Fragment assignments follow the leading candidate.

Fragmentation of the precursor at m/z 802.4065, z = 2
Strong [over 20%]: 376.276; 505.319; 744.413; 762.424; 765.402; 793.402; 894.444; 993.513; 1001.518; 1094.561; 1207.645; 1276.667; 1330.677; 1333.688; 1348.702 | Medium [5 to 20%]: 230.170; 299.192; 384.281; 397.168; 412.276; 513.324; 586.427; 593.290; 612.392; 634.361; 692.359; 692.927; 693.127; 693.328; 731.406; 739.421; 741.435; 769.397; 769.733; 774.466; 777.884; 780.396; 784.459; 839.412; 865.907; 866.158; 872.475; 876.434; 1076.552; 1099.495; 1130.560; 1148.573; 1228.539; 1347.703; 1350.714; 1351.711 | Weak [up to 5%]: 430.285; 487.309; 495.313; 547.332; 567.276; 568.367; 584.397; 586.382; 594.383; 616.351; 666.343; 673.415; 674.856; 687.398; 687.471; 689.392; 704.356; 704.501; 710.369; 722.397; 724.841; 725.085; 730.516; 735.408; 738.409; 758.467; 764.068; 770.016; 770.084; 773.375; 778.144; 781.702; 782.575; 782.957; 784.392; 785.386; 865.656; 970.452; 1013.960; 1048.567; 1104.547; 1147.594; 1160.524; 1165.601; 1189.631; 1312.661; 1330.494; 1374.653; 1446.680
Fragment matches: 793.402 = precursor-H2O^2; 1094.561 = y7; 894.444 = y5; 765.402 = y4; 1207.645 = y8; 993.513 = y6; 505.319 = y2; 376.276 = y1; 1001.518 = b7-H3PO4; 1130.560 = b8-H3PO4; 741.435 = b5-H3PO4; 412.276 = b2-H3PO4; 634.361 = y3; 692.359 = b4-H2O; 593.290 = b3-H2O; 839.412 = b5; 876.434 = y5-H2O; 230.170 = cleaved tag; 1228.539 = b8; 1099.495 = b7; 513.324 = b3-H3PO4; 612.392 = b4-H3PO4; 872.475 = b6-H3PO4; 397.168 = b1; 1076.552 = y7-H2O; 970.452 = b6; 710.369 = b4; 1189.631 = y8-H2O; 616.351 = y3-H2O; 487.309 = y2-H2O
Proposed peptides:
1) [TMT6plex]-S[Phospho]ITVEMEEK[TMT6plex] | very strong
Share of listed intensity explained: 45% | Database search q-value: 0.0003 | Taxon: Plasmodium falciparum | Order not shown by the fragments: none

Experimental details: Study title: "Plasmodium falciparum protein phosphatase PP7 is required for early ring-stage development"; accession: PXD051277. The biological source of the sample is Plasmodium falciparum 3D7. The sample: strain: 3D7 DiCre PP7-HA:loxP; material: schizonts (saponin-lysed parasite pellet); medium: RPMI 1640 with Albumax II in human erythrocytes; extract: SMOAC phosphopeptide enrichment, basic reversed-phase fractionation; tmt channels: vehicle (DMSO) vs rapamycin-induced PP7 disruption, 5 each; fraction: fraction 4. Protease: trypsin. Fragmentation by CID; spectra measured on Orbitrap Eclipse.